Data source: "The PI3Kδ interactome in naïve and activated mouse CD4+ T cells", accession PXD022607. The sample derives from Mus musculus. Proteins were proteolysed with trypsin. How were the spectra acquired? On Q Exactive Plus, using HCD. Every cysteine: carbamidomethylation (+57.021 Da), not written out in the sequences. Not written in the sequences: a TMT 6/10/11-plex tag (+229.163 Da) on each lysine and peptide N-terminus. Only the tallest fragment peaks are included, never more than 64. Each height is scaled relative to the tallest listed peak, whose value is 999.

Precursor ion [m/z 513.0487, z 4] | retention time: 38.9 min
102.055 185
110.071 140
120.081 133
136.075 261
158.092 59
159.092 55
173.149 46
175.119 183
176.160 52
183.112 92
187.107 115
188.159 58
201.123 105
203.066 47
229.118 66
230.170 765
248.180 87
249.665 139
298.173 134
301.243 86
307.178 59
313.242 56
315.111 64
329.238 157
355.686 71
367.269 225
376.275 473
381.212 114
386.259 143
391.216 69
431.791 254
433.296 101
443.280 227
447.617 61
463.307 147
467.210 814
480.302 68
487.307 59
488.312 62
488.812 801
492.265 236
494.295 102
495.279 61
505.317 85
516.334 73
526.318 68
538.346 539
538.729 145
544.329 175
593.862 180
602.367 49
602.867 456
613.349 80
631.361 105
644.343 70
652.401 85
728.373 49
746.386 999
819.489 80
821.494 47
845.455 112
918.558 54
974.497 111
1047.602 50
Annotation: 102.06 = immonium E, 201.12 = int(VE-CO), 203.07 = int(SD), 229.12 = int(VE), 230.17 = cleaved tag, 301.24 = a1, 329.24 = b1, 367.27 = y2 2+, 376.28 = y1, 386.26 = b2, 431.79 = y3 2+, 443.28 = b3, 480.30 = y4-NH3 2+, 487.31 = int(EK), 488.81 = y4 2+, 516.33 = a4, 526.32 = b4-H2O, 538.35 = y5 2+, 544.33 = b4, 593.86 = y6-H2O 2+, 602.87 = y6 2+, 613.35 = b5-H2O, 631.36 = b5, 652.40 = y7 2+, 728.37 = b6-H2O, 746.39 = b6, 845.46 = b7, 974.50 = b8
Shortlist:
  VGGTSDVEVNEKK - confident, 99%
Modified residues: only the fixed ones
Monoisotopic mass: 2048.1722 Da
Error: -3.2 ppm
Explained intensity: 62%
Bonds covered: 12 of 12
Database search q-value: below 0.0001
Organism: Mus musculus
Measured neutral mass: 2048.166 Da